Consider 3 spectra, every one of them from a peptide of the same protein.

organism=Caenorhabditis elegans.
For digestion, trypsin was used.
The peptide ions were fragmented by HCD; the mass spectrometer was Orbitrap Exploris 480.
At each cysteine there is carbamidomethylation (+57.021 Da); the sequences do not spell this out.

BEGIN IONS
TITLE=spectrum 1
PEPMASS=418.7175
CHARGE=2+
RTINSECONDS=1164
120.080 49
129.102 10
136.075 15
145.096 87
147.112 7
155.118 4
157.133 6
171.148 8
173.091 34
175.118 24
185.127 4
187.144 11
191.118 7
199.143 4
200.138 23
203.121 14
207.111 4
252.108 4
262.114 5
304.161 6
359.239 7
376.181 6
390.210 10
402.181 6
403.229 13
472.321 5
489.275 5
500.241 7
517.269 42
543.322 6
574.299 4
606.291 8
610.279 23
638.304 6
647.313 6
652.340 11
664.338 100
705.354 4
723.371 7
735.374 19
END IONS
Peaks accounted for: y5 = 664.338; a2 = 145.096; imm. F = 120.080; y4 = 517.269; b2 = 173.091; y1 = 175.118; y6 = 735.374; y3 = 403.229; y4-NH3 = 500.241; y5-NH3 = 647.313; y2 = 304.161
ID: TAFNVER
Probability correct: 0.99

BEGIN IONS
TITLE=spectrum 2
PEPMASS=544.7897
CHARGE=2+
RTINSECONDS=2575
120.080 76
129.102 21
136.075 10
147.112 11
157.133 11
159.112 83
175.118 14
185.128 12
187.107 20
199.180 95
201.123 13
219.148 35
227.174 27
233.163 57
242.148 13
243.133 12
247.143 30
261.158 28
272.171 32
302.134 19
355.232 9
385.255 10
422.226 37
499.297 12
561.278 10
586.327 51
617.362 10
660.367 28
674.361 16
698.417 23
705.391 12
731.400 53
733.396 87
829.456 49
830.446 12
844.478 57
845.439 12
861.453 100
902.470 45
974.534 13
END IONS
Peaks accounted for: a2 = 159.112; y7 = 902.470; y1-H2O = 129.102; b2 = 187.107; b3 = 302.134; y5 = 674.361; y1 = 147.112; y4 = 561.278
ID: SVDILNNWK
Probability correct: 0.99

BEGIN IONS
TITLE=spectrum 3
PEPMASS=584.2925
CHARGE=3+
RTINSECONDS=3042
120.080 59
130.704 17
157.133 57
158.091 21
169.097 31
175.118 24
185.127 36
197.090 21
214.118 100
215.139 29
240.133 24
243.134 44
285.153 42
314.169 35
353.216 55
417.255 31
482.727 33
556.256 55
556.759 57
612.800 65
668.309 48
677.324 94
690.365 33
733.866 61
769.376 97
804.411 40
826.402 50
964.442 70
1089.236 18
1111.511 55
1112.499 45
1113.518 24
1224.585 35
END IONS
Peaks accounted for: b2 = 214.118; y12^2 = 769.376; y10^2 = 677.324; y7 = 964.442; y9^2 = 612.800; y11^2 = 733.866; imm. F = 120.080; y8^2 iso1 = 556.759; internal AL-CO = 157.133; y8 = 1111.511; y8^2 = 556.256; y13^2 = 826.402; y10-H2O^2 = 668.309; internal LE = 243.134; b3 = 285.153; y6 = 804.411; internal AL = 185.127; internal ALE = 314.169; y9 = 1224.585; y5 = 690.365; y7^2 = 482.727; y3 = 417.255; internal LE-CO = 215.139; y1 = 175.118; b2-NH3 = 197.090; y1-NH3 = 158.091
ID: VNALELFCNCLNKR
Probability correct: 0.90

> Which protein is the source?
E3 ubiquitin-protein ligase etc-1 (etc-1, O17736).

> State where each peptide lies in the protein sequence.
SVDILNNWK (259-267), VNALELFCNCLNKR (418-431), TAFNVER (697-703).

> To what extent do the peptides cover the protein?
Coverage = 30/1001 residues = 3%.